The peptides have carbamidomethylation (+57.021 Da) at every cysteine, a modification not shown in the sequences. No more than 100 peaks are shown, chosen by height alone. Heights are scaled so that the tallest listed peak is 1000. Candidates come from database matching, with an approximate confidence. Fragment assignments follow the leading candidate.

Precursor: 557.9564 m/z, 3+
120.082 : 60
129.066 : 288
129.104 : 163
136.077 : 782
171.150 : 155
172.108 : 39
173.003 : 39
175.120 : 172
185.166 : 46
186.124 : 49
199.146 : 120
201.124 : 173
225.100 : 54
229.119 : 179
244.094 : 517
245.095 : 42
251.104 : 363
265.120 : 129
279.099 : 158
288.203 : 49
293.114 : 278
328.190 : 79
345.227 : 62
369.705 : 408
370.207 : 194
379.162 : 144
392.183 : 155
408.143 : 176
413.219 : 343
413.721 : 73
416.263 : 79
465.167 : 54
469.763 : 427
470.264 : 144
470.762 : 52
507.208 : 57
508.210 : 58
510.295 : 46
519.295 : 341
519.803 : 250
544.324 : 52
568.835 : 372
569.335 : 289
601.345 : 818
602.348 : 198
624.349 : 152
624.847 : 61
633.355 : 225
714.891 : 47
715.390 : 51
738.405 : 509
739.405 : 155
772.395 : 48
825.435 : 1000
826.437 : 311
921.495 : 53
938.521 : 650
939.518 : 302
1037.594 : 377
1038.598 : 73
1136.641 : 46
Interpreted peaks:
- y1, 175.12
- y2, 288.20
- y3, 345.23
- y4, 416.26
- y5, 544.32
- y6, 601.35
- y7, 738.41
- y7^2, 369.71
- y8, 825.44
- y8^2, 413.22
- y9, 938.52
- y9^2, 469.76
- y10, 1037.59
- y10^2, 519.30
- y11, 1136.64
- y11^2, 568.84
- y12^2, 633.36
- y13^2, 714.89
- y14^2, 772.40
- b2, 129.07
- b3, 244.09
- y9-NH3, 921.50
- y10-H2O^2, 510.30
- y12-H2O^2, 624.35
- VV-CO internal, 171.15
- VV internal, 199.15
- LS internal, 201.12
- SH internal, 225.10
- EV internal, 229.12
- DY-CO internal, 251.10
- YE-CO internal, 265.12
- DY internal, 279.10
- YE internal, 293.11
- EVV internal, 328.19
- QAGI internal, 370.21
- YEV internal, 392.18
- DYE internal, 408.14
- GDYE internal, 465.17
- DYEV internal, 507.21
- imm(Y), 136.08
- b3 13C, 245.10
- y8^2 13C, 413.72
- y9^2 13C, 470.26
- y9^2 13C2, 470.76
- y11^2 13C, 569.34
- y6 13C, 602.35
- y12-H2O^2 13C, 624.85
- y13^2 13C, 715.39
- y7 13C, 739.41
- y8 13C, 826.44
- y9 13C, 939.52
- y10 13C, 1038.60
Match: AGDYEVVLSHGQAGIR - secure
Mods: none | Precursor error: +5.8 ppm | Share of listed intensity explained: 93% | Bond coverage: 14 of 15 | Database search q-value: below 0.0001 | Residues the ladder does not order: A1-G2

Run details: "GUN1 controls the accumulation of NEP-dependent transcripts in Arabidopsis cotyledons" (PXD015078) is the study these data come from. Species sampled: Arabidopsis thaliana. Experimental condition: strain: Col-0; genotype: wild type; material: seedlings (cotyledons); treatment: lincomycin; time: 6 days after sowing; extract: soluble protein fraction. Digestion protease: trypsin. Instrument: Q Exactive.